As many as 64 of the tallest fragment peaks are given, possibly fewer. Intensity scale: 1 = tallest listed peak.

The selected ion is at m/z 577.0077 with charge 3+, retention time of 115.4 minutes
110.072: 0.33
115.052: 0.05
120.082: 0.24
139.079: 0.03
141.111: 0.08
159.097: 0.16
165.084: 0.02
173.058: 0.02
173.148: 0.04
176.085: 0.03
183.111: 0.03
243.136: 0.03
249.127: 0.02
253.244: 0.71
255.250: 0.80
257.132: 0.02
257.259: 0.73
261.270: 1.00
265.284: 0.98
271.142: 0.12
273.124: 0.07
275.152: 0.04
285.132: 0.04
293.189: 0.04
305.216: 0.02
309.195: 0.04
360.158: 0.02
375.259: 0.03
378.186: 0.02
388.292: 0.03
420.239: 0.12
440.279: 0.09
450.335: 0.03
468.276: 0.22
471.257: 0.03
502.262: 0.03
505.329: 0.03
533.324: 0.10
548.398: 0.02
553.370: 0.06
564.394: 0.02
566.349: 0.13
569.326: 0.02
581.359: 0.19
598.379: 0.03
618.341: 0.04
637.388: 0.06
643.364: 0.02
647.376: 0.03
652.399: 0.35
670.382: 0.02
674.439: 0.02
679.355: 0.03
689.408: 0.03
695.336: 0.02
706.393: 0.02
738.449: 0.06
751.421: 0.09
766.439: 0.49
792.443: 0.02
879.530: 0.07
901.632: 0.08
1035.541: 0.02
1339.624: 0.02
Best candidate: [+304.2071]-YIANLVNADK[+304.2071] (confidence 99%)
Mods: a TMTpro tag on the N-terminus and a TMTpro tag on K10; Formula: C66[13C]14H131N15[15N]4O22; Calculated mass: 1728.0067 Da; Precursor error: -3.1 ppm; Matched intensity: 22%; Cleavages seen: 8 of 9; Measured neutral mass: 1728.001 Da; Order not shown by the fragments: D9-K10
Explained peaks: whole tag 305.216, a1 440.279, b1 468.276, a2 553.370, y2 566.349, b2 581.359, y3 637.388, b3 652.399, a4 738.449, y4 751.421, b4 766.439, b5 879.530

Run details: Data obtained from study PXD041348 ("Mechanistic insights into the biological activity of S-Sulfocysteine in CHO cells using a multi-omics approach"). Derived from Cricetulus griseus. Cleaved with trypsin. MS instrument: timsTOF Pro.